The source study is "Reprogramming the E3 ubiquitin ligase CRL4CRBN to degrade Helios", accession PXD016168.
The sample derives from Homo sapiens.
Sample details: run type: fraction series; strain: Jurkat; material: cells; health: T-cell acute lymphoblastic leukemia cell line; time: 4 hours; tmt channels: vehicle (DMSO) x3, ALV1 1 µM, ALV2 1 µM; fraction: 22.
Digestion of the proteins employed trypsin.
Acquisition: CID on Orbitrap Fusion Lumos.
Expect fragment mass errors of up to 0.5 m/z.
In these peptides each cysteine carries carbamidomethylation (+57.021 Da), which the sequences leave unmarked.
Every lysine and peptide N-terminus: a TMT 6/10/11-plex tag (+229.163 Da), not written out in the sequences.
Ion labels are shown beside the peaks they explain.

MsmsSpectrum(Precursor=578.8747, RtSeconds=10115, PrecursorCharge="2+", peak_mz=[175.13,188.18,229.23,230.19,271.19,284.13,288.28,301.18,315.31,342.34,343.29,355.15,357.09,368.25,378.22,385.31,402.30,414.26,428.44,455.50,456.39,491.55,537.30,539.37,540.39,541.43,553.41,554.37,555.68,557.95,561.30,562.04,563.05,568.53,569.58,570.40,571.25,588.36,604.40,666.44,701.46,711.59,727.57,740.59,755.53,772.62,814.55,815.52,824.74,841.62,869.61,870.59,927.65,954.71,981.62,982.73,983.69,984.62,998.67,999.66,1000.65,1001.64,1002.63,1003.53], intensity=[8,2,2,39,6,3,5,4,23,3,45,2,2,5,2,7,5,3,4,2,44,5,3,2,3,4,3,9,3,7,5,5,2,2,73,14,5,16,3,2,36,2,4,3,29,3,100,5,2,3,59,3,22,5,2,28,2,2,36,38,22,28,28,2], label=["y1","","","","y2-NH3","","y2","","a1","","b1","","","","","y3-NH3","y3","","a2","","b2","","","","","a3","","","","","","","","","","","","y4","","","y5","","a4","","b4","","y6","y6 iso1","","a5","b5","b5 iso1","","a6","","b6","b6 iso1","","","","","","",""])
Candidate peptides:
* IIIWNLR	0.99
Elemental formula: C53[13C]4H94N13[15N]O11
Calculated monoisotopic mass: 1155.7331 Da
Mass error: +1.5 ppm
Backbone bonds with an ion: 6 of 6
Protein match: MORC family CW-type zinc finger protein 3 (MORC3, Q14149)
Protein positions: 196-202
Species: Homo sapiens
Residues the ladder does not order: none